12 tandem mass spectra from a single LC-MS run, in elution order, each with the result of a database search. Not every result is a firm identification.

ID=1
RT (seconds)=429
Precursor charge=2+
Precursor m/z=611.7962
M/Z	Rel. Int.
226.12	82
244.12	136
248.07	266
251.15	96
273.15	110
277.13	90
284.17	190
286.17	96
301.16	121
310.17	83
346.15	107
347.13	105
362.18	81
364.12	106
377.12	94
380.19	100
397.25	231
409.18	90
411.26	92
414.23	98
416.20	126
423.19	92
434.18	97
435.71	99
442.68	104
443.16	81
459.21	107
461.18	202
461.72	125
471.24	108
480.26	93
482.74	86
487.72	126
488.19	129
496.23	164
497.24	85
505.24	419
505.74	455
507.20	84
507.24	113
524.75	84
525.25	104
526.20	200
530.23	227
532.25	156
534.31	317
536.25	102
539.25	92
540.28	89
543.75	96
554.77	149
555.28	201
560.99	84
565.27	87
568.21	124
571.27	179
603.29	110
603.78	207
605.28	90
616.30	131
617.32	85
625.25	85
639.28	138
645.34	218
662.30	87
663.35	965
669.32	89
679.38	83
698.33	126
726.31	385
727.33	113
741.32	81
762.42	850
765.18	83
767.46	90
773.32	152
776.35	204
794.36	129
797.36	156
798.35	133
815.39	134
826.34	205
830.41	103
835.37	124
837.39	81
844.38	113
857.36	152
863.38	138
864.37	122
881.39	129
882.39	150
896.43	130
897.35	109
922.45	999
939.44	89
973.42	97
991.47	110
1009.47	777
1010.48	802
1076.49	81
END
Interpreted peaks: {"284.17": "y2", "397.25": "y3", "534.31": "y4", "663.35": "y5", "762.42": "y6", "922.45": "y7", "461.72": "y7++", "1009.47": "y8", "505.24": "y8++", "554.77": "y9++", "461.18": "b5", "826.34": "b8", "939.44": "b9", "1076.49": "b10", "645.34": "y5-H2O", "991.47": "y8-H2O", "496.23": "y8-H2O++", "443.16": "b5-H2O", "798.35": "a8", "603.29": "p-NH3++", "380.19": "EHL internal", "505.74": "y8++ iso1", "1010.48": "y8 iso1"}
Top candidate: GGVSC(+57.02)VEHLHK - confident
PTMs: carbamidomethylation on C5
Share of listed intensity explained: 46%

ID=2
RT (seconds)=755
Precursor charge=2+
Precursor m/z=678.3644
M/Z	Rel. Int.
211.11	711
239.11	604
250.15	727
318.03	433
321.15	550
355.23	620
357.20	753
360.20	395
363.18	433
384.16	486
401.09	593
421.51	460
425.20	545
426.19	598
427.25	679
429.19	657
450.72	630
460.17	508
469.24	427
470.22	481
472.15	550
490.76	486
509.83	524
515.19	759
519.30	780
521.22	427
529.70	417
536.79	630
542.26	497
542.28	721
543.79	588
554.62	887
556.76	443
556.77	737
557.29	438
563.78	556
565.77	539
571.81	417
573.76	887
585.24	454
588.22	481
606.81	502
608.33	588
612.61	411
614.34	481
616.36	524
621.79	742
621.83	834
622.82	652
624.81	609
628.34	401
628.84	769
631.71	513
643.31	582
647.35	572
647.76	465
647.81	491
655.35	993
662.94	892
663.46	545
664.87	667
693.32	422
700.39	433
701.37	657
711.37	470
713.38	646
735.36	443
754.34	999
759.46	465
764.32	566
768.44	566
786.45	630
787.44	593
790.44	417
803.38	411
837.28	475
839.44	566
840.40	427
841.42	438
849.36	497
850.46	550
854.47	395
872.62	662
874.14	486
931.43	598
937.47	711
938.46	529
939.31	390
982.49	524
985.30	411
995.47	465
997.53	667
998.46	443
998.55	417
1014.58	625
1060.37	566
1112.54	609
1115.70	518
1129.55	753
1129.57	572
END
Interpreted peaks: no assignments
Top candidate: unidentified

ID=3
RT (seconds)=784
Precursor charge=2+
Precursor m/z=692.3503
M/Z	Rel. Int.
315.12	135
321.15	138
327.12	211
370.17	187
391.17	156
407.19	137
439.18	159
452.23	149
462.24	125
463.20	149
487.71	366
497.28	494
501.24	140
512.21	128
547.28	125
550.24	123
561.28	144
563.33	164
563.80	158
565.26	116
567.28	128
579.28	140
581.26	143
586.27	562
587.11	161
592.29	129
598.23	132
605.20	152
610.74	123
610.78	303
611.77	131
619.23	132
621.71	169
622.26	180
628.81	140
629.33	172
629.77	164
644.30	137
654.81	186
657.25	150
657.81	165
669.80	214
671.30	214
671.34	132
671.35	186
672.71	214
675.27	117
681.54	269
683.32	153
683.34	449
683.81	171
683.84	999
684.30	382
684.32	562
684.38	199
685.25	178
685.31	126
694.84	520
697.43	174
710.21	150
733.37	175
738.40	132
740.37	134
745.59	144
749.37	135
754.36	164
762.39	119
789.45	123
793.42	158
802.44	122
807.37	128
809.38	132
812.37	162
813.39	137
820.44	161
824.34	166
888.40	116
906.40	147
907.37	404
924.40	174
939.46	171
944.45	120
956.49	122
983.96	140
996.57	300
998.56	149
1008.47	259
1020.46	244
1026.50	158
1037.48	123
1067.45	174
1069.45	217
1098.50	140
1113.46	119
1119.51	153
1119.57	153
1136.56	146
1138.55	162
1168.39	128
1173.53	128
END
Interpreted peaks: {"956.49": "y9", "563.80": "y11++", "565.26": "b5", "924.40": "b9", "1037.48": "b10", "1136.56": "b11", "939.46": "y9-NH3", "906.40": "b9-H2O", "907.37": "b9-NH3", "1020.46": "b10-NH3", "1119.51": "b11-NH3", "610.78": "b12-NH3++", "683.34": "p-H2O++", "683.84": "p-NH3++"}
Top candidate: QELGHGC(+57.02)AALVTK - possible

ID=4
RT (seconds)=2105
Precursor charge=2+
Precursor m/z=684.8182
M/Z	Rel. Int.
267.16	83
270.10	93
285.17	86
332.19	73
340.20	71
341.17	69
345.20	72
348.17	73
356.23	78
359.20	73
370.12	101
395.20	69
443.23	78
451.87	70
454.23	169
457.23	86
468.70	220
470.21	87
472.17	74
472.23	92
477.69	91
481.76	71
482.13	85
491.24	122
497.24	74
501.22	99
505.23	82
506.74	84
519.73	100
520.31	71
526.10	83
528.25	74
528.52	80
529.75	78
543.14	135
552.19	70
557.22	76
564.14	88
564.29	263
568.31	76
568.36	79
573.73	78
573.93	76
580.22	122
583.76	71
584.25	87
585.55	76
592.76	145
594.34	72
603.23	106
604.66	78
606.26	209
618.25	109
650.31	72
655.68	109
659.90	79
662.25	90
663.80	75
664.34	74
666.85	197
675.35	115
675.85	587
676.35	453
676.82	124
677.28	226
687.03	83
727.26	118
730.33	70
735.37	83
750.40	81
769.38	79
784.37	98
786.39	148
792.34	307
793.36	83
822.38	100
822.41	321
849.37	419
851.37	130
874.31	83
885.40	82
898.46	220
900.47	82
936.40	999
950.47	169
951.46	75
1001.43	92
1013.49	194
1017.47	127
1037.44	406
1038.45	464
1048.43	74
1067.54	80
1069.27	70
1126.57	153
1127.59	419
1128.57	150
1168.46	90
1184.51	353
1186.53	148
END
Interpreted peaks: {"491.24": "y4", "606.26": "y5", "792.34": "y6", "849.37": "y7", "936.40": "y8", "468.70": "y8++", "1037.44": "y9", "1184.51": "y10", "592.76": "y10++", "332.19": "b3", "583.76": "y10-H2O++", "584.25": "y10-NH3++", "1038.45": "y9 iso1"}
Top candidate: ALFTSGWN(+0.98)NTEK - probable
PTMs: deamidation on N8
Share of listed intensity explained: 28%

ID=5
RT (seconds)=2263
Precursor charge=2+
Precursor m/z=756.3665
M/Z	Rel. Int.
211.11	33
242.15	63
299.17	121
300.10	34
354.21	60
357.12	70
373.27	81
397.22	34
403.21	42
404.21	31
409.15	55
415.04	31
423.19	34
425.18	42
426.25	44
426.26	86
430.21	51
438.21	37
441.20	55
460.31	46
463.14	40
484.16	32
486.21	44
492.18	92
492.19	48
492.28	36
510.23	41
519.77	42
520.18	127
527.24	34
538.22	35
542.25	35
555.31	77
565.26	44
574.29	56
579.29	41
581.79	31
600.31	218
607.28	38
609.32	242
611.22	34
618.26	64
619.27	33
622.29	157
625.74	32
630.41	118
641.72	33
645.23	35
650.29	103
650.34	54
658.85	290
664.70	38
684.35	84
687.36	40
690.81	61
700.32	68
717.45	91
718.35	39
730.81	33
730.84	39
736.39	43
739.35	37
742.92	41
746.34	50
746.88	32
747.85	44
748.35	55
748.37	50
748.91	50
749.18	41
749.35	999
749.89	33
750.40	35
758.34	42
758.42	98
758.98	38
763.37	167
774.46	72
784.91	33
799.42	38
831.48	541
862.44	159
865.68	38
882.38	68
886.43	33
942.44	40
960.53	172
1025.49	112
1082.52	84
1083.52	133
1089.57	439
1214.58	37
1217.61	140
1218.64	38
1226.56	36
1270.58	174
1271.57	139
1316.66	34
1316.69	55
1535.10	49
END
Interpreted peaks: {"565.26": "y5", "749.35": "y7", "862.44": "y8", "1025.49": "y9", "1082.52": "y10", "607.28": "y11++", "1270.58": "y12", "242.15": "b2", "299.17": "b3", "430.21": "b4", "650.29": "b6", "763.37": "b7", "690.81": "y13-H2O++", "746.34": "b7-NH3", "622.29": "a6", "747.85": "p-NH3++", "748.35": "p-NH3++ iso1"}
Top candidate: LQGMGYIPSASMTR - probable
PTMs: none
Share of listed intensity explained: 30%

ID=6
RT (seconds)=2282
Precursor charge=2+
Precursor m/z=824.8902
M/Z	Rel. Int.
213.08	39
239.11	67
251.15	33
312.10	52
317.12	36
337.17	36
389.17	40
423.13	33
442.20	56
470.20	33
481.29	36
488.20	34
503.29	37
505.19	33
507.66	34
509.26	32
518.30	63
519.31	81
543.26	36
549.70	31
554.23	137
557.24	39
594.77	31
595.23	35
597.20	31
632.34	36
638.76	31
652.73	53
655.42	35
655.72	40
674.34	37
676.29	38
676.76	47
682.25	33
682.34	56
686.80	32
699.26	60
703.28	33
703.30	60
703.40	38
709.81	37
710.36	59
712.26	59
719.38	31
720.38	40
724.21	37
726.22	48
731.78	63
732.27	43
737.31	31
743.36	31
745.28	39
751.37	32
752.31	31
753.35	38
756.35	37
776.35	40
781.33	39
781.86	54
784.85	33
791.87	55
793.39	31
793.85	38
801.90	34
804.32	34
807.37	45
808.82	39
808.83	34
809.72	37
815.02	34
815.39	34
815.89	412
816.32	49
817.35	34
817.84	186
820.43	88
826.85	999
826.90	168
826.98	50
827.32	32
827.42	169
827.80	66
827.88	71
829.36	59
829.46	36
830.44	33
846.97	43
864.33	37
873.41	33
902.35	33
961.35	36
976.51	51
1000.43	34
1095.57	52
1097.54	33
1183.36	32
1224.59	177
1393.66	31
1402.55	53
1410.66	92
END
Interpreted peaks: {"518.30": "y4", "632.34": "y5", "719.38": "y6", "820.43": "y7", "1224.59": "y10", "1410.66": "y11", "239.11": "b2", "554.23": "b4", "829.36": "b6", "557.24": "b9-H2O++", "815.89": "p-H2O++"}
Top candidate: HTWEFQTSNPVFR - likely

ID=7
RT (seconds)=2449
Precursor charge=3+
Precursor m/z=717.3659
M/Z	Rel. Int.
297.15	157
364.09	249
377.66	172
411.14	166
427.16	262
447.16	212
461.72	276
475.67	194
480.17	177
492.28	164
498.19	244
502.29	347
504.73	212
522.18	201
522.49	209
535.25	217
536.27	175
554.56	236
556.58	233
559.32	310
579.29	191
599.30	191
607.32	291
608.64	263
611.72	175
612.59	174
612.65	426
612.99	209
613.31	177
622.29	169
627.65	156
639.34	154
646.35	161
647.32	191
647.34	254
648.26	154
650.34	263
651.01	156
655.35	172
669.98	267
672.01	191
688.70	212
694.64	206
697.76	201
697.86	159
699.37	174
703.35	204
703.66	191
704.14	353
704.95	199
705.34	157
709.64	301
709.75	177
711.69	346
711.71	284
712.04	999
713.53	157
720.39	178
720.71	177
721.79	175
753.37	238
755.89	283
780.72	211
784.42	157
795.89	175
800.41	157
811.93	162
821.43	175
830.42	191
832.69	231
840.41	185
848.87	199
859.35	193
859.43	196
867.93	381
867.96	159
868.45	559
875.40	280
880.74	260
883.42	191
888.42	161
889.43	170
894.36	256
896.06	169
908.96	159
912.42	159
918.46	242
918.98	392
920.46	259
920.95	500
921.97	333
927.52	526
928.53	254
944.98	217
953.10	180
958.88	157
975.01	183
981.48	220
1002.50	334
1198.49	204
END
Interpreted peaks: {"599.30": "y9++", "699.37": "y11++", "755.89": "y12++", "867.96": "y14++", "918.46": "y15++", "612.65": "y15+++", "975.01": "y16++", "650.34": "y16+++", "753.37": "b7", "840.41": "b8", "920.95": "b16++", "1002.50": "b17++", "647.34": "y10-NH3++", "859.43": "y14-NH3++", "297.15": "b3-H2O", "535.25": "b5-H2O", "622.29": "b6-H2O", "830.42": "b15-H2O++", "711.69": "p-NH3+++"}
Top candidate: SNLTHSLSLPWRPSTYYK - likely

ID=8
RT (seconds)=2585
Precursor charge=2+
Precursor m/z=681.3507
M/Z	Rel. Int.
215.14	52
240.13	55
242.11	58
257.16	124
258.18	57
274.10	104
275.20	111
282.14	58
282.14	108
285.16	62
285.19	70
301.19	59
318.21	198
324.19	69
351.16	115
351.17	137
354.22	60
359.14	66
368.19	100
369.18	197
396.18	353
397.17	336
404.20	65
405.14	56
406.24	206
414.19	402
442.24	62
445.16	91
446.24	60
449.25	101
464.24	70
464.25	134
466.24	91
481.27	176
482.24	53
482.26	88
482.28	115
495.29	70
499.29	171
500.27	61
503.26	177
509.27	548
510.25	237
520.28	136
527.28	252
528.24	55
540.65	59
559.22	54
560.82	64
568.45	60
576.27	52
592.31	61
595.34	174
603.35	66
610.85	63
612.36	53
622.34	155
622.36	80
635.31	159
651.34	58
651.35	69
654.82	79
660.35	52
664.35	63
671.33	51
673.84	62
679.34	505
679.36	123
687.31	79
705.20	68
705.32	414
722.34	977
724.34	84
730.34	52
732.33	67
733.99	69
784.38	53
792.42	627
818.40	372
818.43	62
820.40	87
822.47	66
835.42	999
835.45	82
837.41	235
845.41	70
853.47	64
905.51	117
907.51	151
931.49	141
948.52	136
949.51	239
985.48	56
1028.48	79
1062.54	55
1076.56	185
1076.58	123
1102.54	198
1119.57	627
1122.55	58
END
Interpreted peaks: {"318.21": "y2", "449.25": "y3", "520.28": "y4", "635.31": "y5", "722.34": "y6", "835.42": "y7", "1062.54": "y9", "1119.57": "y10", "414.19": "b4", "527.28": "b5", "301.19": "y2-NH3", "503.26": "y4-NH3", "705.32": "y6-NH3", "818.40": "y7-NH3", "931.49": "y8-NH3", "466.24": "y8-NH3++", "1102.54": "y10-NH3", "282.14": "b3-H2O", "396.18": "b4-H2O", "397.17": "b4-NH3", "509.27": "b5-H2O", "510.25": "b5-NH3", "215.14": "a2", "499.29": "a5", "274.10": "SDA internal", "405.14": "SDAM internal"}
Top candidate: EIGNIISDAMK(+43.01)K - likely or EIGNIISDAMKK(+43.01) - unlikely
These differ only in where the modification sits.

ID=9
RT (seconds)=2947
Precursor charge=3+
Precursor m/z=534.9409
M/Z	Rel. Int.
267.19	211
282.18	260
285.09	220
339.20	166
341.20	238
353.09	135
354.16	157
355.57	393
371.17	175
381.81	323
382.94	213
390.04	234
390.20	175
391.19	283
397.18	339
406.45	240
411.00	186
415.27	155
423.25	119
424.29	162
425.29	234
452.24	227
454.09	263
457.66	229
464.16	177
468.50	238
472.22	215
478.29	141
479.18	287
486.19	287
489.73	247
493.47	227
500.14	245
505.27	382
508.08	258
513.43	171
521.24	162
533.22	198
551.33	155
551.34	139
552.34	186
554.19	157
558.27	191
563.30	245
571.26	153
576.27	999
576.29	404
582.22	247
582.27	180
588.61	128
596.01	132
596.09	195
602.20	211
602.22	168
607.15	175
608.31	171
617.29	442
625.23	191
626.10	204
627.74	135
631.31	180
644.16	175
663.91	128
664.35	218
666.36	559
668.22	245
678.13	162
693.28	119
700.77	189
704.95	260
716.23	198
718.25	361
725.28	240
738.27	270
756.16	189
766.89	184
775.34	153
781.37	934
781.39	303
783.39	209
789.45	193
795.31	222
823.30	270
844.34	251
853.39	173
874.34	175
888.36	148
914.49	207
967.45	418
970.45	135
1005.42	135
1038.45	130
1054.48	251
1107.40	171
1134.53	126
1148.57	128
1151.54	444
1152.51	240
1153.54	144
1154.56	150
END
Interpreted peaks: {"551.33": "y5", "666.36": "y6", "781.39": "y7", "391.19": "y7++", "967.45": "y8", "1054.48": "y9", "1151.54": "y10", "576.29": "y10++", "282.18": "b3", "339.20": "b4", "1134.53": "y10-NH3"}
Top candidate: APLGIPSWN(+0.98)DHGPLK - probable
PTMs: deamidation on N9
Share of listed intensity explained: 15%

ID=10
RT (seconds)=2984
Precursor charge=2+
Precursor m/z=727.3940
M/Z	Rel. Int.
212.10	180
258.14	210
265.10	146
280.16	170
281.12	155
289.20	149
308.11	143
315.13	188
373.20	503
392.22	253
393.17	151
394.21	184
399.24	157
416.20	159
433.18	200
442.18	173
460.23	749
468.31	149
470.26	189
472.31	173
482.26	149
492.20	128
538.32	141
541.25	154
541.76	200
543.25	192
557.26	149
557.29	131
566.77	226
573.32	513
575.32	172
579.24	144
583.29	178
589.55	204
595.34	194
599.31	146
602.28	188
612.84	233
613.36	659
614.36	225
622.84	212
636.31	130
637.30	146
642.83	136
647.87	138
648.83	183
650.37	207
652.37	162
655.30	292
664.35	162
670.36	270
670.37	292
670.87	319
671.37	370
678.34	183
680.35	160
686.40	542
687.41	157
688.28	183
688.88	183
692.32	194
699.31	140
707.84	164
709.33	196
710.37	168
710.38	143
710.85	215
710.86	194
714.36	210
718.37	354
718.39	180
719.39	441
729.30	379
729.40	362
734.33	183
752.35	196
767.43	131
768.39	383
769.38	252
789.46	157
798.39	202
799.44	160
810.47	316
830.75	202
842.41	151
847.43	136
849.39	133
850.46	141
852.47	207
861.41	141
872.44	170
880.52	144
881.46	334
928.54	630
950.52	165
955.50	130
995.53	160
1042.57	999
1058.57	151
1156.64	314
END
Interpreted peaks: {"373.20": "y3", "460.23": "y4", "573.32": "y5", "686.40": "y6", "1042.57": "y9", "670.37": "y12++", "212.10": "b2", "655.30": "b6", "768.39": "b7", "881.46": "b8", "258.14": "y2-H2O", "612.84": "y11-H2O++", "281.12": "b3-H2O", "394.21": "b4-H2O", "637.30": "b6-H2O", "718.39": "p-H2O++", "470.26": "IN(+0.98)QI internal", "541.25": "PSIN(+0.98)Q internal"}
Top candidate: NPSIN(+0.98)QILLSPEK - likely or NPSINQ(+0.98)ILLSPEK - unlikely
These differ only in where the modification sits.

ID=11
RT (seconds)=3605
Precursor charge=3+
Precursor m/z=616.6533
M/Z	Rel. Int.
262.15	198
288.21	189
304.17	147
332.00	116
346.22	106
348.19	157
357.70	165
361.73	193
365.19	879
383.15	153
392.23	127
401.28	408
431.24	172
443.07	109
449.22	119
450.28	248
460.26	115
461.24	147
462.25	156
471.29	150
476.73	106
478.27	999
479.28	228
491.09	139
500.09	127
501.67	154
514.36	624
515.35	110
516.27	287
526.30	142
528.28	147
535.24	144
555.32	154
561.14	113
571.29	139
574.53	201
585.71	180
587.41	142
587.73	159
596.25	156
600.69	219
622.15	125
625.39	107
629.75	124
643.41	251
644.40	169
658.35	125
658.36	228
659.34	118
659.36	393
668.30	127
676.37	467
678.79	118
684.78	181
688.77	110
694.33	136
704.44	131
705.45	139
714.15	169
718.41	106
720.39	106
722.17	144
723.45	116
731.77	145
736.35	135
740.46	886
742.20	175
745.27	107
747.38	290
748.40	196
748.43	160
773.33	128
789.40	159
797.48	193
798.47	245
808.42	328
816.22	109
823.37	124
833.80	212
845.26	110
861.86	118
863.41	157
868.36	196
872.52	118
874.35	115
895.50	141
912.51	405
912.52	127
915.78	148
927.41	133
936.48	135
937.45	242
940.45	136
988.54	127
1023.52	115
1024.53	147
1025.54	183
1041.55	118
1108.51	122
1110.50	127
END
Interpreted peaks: {"401.28": "y3", "514.36": "y4", "643.41": "y5", "740.46": "y6", "797.48": "y7", "912.51": "y8", "1041.55": "y9", "365.19": "b3", "478.27": "b4", "676.37": "b6", "1108.51": "b10", "625.39": "y5-H2O", "1024.53": "y9-NH3", "460.26": "b4-H2O", "461.24": "b4-NH3", "658.36": "b6-H2O", "659.34": "b6-NH3", "789.40": "b7-H2O", "450.28": "a4", "1025.54": "y9-NH3 iso1"}
Top candidate: NLHIPTMEN(+0.98)GPELILR - confident
PTMs: deamidation on N9
Share of listed intensity explained: 35%

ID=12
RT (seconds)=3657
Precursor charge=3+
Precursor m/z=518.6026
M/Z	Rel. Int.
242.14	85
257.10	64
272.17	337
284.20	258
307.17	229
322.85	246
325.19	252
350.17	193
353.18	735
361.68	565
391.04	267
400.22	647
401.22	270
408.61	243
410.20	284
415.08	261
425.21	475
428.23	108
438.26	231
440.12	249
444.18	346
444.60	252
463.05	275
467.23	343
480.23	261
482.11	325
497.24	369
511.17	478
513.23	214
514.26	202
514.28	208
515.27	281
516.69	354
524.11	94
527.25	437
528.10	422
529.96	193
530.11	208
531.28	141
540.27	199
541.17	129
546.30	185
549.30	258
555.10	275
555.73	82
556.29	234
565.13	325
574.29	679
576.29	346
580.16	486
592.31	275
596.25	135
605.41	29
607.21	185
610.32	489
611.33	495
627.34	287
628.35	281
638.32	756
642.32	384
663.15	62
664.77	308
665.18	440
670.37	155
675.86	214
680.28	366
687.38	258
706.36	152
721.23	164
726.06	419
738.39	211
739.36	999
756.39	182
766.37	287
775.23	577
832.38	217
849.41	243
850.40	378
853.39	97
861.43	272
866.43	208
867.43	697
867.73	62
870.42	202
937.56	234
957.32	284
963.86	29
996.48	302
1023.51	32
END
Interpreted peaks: no assignments
Top candidate: no reliable match

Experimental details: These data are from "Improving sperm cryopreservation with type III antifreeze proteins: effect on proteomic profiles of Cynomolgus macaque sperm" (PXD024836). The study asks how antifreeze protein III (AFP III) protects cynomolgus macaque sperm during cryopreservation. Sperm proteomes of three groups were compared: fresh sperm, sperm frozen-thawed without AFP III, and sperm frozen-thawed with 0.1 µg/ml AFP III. Washed sperm were sonicated in lysis buffer, and protein was quantified by BCA and digested with trypsin. Peptides were separated on a 25 cm C18 column with a nanoElute UHPLC and analysed label-free on a timsTOF Pro in PASEF mode. Sample conditions: organism: Macaca fascicularis; material: sperm. Digest: trypsin. The mass spectrometer was timsTOF Pro.